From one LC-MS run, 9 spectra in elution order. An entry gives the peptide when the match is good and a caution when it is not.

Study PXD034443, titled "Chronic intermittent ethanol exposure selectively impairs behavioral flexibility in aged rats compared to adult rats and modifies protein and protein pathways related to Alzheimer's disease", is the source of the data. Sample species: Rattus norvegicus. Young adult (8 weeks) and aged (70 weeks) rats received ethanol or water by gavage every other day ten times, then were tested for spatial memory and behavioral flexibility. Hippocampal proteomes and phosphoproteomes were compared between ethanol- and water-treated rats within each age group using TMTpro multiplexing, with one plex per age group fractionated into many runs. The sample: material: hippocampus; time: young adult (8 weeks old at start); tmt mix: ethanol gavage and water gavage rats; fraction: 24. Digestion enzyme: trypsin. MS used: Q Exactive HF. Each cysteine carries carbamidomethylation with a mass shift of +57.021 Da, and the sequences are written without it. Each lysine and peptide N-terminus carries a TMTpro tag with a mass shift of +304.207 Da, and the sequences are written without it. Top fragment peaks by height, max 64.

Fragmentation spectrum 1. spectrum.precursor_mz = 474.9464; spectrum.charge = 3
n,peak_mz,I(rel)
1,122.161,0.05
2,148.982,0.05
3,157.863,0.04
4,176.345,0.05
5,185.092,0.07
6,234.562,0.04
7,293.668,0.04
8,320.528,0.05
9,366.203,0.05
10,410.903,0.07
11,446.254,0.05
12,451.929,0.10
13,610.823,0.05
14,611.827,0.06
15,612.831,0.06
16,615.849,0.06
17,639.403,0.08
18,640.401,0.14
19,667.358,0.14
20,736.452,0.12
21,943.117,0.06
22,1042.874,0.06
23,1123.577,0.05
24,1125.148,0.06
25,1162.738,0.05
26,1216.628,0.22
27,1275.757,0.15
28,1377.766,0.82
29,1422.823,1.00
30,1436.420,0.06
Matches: unidentified
Measured neutral mass: 1421.817 Da

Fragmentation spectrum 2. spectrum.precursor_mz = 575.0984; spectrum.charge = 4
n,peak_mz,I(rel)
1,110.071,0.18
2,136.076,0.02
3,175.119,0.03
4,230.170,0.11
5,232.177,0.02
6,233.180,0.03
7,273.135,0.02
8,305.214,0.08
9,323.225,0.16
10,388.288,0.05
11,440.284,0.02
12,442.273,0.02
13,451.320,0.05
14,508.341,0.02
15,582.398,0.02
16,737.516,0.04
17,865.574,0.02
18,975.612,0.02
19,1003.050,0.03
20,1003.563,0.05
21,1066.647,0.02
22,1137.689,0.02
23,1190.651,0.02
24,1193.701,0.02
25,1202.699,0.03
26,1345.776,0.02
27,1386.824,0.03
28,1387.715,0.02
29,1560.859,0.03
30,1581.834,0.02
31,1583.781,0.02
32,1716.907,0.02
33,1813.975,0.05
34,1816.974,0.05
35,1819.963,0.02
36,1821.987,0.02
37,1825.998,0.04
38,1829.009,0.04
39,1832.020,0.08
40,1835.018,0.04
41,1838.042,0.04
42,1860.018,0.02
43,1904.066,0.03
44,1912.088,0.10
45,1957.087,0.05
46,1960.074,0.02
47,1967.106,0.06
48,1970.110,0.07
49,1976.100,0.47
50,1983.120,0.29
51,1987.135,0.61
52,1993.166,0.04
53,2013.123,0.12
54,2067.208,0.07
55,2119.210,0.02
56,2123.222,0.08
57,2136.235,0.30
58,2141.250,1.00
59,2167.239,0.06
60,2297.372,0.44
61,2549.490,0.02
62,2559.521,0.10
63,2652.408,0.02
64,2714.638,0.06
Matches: unknown
Measured neutral mass: 2296.364 Da

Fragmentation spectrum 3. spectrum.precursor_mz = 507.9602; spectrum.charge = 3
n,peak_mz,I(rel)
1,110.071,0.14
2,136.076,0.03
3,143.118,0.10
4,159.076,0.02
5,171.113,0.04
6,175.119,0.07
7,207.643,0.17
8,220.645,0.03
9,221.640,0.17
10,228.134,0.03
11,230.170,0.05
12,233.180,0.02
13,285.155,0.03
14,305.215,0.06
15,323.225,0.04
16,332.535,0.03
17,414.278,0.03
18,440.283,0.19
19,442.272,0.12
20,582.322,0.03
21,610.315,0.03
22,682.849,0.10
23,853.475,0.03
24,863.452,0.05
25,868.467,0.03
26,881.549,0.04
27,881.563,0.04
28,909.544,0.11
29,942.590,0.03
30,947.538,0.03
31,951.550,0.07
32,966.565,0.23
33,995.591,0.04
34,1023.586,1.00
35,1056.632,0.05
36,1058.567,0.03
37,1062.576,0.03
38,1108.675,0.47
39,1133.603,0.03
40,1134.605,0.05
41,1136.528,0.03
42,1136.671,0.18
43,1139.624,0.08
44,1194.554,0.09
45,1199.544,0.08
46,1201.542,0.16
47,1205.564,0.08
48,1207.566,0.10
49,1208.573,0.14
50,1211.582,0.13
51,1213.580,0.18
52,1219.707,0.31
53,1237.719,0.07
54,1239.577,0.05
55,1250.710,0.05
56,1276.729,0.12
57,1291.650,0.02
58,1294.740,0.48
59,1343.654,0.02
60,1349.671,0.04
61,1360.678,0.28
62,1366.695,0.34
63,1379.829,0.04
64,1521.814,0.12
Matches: none found
Measured neutral mass: 1520.859 Da

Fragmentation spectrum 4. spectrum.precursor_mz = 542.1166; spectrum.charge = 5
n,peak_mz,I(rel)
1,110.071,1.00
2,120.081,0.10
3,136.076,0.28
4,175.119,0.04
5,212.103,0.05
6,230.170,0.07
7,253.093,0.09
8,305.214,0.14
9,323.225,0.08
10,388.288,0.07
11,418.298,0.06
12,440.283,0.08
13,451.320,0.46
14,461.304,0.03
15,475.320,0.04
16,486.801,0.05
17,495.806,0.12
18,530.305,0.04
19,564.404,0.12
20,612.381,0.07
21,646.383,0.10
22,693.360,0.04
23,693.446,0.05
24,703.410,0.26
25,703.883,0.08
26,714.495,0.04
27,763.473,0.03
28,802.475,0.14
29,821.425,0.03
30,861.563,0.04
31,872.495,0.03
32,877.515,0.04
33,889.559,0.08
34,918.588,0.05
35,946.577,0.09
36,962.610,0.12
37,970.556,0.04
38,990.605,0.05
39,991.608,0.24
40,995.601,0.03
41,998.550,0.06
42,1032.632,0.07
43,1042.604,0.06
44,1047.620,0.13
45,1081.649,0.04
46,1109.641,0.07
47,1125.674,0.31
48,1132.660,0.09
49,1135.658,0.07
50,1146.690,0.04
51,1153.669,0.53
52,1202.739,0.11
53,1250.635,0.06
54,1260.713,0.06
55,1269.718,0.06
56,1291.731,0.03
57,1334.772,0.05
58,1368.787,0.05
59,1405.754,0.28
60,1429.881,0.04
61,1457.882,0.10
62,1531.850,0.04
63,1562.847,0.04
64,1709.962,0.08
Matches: no reliable match
Measured neutral mass: 2705.547 Da

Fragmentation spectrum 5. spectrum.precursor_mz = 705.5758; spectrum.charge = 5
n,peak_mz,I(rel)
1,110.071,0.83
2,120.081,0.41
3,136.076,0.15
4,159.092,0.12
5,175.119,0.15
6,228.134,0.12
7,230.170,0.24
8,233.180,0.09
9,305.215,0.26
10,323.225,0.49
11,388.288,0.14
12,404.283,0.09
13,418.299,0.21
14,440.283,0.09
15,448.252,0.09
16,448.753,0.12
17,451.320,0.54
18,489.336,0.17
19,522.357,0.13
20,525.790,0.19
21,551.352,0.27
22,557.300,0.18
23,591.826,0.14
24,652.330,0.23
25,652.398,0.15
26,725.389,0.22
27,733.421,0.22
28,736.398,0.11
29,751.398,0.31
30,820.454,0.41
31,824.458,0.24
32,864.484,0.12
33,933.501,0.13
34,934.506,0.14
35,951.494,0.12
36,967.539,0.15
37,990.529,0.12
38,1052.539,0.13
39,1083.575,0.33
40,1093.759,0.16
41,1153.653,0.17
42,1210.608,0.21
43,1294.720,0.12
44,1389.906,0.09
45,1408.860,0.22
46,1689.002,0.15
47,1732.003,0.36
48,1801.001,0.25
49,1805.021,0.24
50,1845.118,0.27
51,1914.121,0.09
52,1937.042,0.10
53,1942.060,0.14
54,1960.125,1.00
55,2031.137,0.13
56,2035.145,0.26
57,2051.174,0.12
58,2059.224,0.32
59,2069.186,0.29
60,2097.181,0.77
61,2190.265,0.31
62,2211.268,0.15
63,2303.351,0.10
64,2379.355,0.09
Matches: unidentified
Measured neutral mass: 3522.843 Da

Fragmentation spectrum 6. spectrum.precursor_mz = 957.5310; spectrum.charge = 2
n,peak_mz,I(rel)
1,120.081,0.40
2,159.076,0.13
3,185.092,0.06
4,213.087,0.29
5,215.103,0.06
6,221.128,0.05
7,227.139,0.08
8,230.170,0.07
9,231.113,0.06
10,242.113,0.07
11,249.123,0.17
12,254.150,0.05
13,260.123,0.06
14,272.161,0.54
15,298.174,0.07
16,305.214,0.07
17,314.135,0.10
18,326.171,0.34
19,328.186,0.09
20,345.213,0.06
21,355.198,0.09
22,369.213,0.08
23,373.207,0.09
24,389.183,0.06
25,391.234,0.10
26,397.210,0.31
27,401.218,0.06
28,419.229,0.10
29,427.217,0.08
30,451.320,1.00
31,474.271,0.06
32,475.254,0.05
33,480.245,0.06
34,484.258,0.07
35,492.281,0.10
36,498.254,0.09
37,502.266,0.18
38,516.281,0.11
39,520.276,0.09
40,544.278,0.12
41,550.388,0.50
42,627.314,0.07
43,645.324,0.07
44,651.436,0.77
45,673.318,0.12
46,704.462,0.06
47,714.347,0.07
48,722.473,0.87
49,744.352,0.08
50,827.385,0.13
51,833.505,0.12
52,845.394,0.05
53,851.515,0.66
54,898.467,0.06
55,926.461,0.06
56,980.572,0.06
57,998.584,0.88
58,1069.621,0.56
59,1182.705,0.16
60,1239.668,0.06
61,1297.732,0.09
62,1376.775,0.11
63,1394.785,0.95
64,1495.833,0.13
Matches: not identified
Measured neutral mass: 1913.047 Da

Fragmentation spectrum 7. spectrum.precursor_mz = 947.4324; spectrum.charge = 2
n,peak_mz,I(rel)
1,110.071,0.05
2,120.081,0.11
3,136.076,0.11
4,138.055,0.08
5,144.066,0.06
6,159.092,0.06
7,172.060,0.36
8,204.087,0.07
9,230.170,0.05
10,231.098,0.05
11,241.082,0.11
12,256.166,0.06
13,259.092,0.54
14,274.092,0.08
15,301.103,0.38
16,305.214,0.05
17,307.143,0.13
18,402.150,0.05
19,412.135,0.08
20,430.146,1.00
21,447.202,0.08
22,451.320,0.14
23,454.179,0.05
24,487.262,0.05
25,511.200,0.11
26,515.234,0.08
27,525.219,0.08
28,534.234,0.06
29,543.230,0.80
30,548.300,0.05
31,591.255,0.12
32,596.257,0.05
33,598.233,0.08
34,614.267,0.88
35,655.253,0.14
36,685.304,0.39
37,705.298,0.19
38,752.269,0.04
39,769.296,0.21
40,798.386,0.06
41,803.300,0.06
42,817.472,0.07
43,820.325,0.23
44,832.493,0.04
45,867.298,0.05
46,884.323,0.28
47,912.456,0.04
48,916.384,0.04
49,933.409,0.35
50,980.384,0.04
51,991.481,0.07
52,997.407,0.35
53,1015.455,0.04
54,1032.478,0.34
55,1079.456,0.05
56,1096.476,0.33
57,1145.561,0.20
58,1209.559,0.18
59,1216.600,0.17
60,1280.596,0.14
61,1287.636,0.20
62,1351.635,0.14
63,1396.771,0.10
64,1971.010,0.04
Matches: no reliable match
Measured neutral mass: 1892.850 Da

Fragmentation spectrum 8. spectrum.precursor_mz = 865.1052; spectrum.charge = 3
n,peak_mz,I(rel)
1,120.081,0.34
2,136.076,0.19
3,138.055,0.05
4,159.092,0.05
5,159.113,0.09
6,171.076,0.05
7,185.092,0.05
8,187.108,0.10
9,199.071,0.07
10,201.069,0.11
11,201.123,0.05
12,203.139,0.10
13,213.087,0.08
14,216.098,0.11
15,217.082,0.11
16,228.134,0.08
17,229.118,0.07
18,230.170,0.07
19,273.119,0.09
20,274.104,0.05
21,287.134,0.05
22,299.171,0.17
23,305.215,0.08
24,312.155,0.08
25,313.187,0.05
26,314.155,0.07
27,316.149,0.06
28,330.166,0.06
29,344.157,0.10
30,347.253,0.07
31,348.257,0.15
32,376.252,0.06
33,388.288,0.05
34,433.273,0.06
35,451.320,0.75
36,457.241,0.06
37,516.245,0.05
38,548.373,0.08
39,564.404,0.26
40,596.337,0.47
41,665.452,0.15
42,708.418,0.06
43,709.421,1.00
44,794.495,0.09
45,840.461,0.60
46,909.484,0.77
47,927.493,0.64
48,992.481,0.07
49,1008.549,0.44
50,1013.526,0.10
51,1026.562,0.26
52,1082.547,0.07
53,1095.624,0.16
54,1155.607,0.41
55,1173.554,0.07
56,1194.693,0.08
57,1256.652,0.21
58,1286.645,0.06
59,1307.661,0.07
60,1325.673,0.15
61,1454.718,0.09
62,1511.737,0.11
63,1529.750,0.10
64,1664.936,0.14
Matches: unidentified
Measured neutral mass: 2592.294 Da

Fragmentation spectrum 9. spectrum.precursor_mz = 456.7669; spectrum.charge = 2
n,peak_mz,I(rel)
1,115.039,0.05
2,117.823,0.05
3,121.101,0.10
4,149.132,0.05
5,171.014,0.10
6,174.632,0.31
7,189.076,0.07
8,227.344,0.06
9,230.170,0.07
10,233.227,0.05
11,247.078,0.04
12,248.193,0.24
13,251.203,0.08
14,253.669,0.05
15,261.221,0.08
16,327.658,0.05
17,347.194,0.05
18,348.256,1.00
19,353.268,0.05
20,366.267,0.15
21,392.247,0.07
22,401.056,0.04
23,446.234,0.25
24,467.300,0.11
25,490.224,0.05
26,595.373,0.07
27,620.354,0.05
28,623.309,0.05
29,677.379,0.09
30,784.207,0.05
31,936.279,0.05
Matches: none found
Measured neutral mass: 911.519 Da